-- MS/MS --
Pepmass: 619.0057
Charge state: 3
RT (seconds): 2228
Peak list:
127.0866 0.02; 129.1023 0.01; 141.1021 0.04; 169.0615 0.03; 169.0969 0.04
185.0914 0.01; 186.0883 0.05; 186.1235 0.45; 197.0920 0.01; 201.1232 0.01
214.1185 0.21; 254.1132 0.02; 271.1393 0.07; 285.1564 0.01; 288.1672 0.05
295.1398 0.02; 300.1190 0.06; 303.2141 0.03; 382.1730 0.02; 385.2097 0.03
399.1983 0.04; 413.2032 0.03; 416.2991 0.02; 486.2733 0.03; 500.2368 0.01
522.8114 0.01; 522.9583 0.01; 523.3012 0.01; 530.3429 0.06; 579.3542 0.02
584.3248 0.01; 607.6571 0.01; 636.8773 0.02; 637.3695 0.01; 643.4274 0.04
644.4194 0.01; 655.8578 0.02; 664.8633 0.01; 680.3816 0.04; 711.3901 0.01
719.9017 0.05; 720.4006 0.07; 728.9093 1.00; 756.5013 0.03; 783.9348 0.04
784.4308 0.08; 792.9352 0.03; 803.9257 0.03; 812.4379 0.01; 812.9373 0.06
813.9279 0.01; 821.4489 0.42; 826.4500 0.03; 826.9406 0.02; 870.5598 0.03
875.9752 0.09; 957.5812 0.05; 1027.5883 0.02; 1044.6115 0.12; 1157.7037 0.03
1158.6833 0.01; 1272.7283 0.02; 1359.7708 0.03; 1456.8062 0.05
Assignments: [(303.2141, "y2"), (416.2991, "y3"), (530.3429, "y4"), (643.4274, "y5"), (756.5013, "y6"), (870.5598, "y7"), (957.5812, "y8"), (1044.6115, "y9"), (522.8114, "y9 2+"), (1157.7037, "y10"), (579.3542, "y10 2+"), (1272.7283, "y11"), (636.8773, "y11 2+"), (1359.7708, "y12"), (680.3816, "y12 2+"), (1456.8062, "y13"), (728.9093, "y13 2+"), (792.9352, "y14 2+"), (821.4489, "y15 2+"), (214.1185, "b2"), (271.1393, "b3"), (399.1983, "b4"), (129.1023, "y1-H2O"), (1027.5883, "y9-NH3"), (719.9017, "y13-H2O 2+"), (720.4006, "y13-NH3 2+"), (783.9348, "y14-H2O 2+"), (784.4308, "y14-NH3 2+"), (812.4379, "y15-H2O 2+"), (812.9373, "y15-NH3 2+"), (197.0920, "b2-NH3"), (254.1132, "b3-NH3"), (382.1730, "b4-NH3"), (186.1235, "a2"), (185.0914, "internal PS"), (186.0883, "internal GQ"), (201.1232, "internal IS"), (285.1564, "internal VGQ"), (300.1190, "internal PSD"), (413.2032, "internal PSDI"), (500.2368, "internal PSDIS")]
Interpretation: NVGQPSDISSNLLNIRK
ID confidence: 99%
Alternatives: none found
Formula: C78H135N25O27
Error: -0.4 ppm
Matched intensity: 86%
Bonds covered: 14 of 16
Measured neutral mass: 1853.995 Da

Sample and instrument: Sample details: run type: standard. Dissociation method: HCD. Source: synthetic peptides.